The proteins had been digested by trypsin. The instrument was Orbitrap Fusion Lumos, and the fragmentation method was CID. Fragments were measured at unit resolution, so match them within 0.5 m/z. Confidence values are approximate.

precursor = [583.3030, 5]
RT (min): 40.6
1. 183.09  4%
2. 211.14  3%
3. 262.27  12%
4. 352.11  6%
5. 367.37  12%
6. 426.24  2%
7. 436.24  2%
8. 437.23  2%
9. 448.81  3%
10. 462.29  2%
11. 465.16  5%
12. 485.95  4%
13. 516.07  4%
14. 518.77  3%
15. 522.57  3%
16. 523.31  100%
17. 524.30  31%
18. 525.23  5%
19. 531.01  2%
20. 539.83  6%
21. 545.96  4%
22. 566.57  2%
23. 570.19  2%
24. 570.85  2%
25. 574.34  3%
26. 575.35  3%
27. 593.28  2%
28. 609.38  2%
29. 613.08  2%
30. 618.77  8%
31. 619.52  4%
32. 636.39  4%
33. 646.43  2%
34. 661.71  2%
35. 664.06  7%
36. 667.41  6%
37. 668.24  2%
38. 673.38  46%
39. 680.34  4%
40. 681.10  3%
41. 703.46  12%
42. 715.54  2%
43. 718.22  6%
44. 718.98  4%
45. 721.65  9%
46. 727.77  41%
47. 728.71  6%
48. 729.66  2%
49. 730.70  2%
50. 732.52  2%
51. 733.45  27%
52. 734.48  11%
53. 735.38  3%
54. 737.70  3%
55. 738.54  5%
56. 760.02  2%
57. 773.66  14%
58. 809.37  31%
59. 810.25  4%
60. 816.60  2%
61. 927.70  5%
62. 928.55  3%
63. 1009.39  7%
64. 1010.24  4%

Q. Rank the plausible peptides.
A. {"DRFVTALKEEHQVGSGVYYPIPNHR": "99%"}

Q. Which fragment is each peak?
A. y4 at 523.31; b18+++ or b6-NH3 at 673.38; b12++ or b19+++ at 727.77; y4 isotope at 524.30; y6 at 733.45; y4++ at 262.27; y6++ at 367.37; y6 isotope at 734.48; y12++ at 680.34; y5 at 636.39

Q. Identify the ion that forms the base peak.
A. It is y4 at m/z 523.31: the last 4 residues (PNHR), charge 1+.

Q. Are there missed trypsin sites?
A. The chain stayed uncut after R2 and K8, which makes 2.

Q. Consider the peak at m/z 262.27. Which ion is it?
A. The ion y4++ accounts for m/z 262.27: the last 4 residues (PNHR), charge 2+.

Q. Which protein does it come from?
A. Aminotransferase DegT (H641_03652, U1EZV5), residues 294 to 318; number of other genes with the same peptide: 1.